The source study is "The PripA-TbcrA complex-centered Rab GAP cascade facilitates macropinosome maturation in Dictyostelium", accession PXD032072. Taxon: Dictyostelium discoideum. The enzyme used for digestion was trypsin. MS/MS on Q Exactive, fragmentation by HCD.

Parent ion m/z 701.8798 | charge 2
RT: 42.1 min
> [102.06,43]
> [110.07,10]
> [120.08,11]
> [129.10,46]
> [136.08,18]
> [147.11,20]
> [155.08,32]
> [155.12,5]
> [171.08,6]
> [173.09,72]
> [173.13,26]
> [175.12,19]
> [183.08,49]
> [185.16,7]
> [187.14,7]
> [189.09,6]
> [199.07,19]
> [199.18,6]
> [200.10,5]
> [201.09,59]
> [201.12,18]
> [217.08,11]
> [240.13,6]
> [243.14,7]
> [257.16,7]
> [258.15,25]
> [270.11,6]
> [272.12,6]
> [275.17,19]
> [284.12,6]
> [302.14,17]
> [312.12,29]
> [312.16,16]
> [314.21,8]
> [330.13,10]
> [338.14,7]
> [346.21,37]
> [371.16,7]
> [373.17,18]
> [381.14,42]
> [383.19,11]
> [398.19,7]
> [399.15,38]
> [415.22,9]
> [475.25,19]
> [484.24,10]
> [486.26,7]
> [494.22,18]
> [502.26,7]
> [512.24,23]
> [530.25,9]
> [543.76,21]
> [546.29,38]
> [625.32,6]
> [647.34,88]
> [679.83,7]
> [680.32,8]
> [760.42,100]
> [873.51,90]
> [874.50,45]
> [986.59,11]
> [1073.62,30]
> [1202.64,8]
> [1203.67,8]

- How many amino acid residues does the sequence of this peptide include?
  A total of 13 residues.

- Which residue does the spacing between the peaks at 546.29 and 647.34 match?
  Peak-to-peak difference 101.05; matches threonine (T), residue mass 101.05.

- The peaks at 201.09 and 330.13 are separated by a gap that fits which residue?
  Peak-to-peak difference 129.04; matches glutamate (E), residue mass 129.04.

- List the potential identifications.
  EAESLLITAEAQK - confident, 99%

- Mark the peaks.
  102.06 is a1, 129.10 is y1-H2O, 147.11 is y1, 173.09 is a2, 173.13 is SL-CO internal, 183.08 is b2-H2O, 189.09 is ES-CO internal, 199.07 is ES-H2O internal, 200.10 is AQ internal, 201.09 is b2, 201.12 is SL internal, 217.08 is ES internal, 257.16 is y2-H2O, 258.15 is y2-NH3, 272.12 is AEA internal, 275.17 is y2, 302.14 is a3, 312.12 is b3-H2O, 314.21 is SLL internal, 330.13 is b3, 346.21 is y3, 373.17 is TAEA internal, 399.15 is b4-H2O, 415.22 is ITAE internal, 475.25 is y4, 502.26 is a5, 512.24 is b5-H2O, 530.25 is b5, 546.29 is y5, 625.32 is b6-H2O, 647.34 is y6, 760.42 is y7, 873.51 is y8, 986.59 is y9, 1073.62 is y10

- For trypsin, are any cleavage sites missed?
  The peptide contains none.

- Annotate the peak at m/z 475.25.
  At m/z 475.25: y4, corresponding to the last 4 residues (EAQK), charge 1+.

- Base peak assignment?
  m/z 760.42, ion y7, the last 7 residues (ITAEAQK), charge 1+.

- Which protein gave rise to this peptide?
  Vacuolin-A (vacA, O15706), residues 519 to 531.